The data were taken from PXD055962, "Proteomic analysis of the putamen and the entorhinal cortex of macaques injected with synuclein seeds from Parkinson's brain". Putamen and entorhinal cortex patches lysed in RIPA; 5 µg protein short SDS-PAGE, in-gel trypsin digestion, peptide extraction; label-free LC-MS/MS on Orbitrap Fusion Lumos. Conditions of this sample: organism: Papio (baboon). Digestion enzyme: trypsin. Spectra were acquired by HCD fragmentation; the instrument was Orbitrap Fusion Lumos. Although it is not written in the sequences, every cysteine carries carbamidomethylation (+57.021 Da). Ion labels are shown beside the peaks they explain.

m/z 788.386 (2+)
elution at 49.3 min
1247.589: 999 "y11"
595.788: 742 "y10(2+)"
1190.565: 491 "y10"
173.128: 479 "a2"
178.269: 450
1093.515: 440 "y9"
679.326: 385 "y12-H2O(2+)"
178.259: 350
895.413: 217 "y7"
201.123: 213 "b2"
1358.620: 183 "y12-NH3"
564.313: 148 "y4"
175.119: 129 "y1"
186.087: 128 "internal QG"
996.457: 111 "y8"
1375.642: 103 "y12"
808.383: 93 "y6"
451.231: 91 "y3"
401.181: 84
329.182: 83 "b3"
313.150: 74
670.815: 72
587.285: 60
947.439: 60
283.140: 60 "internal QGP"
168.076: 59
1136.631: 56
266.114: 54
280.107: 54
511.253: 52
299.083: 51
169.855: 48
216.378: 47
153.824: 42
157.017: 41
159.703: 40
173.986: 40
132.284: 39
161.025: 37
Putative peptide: TVQGPPTSEDIFER, 0.99
Elemental formula: C68H106N18O25
Monoisotopic mass: 1574.7577 Da
Explained intensity: 74%
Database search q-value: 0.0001
Neutral mass: 1574.757 Da
Order not shown by the fragments: T1-V2, E9-D10, F12-E13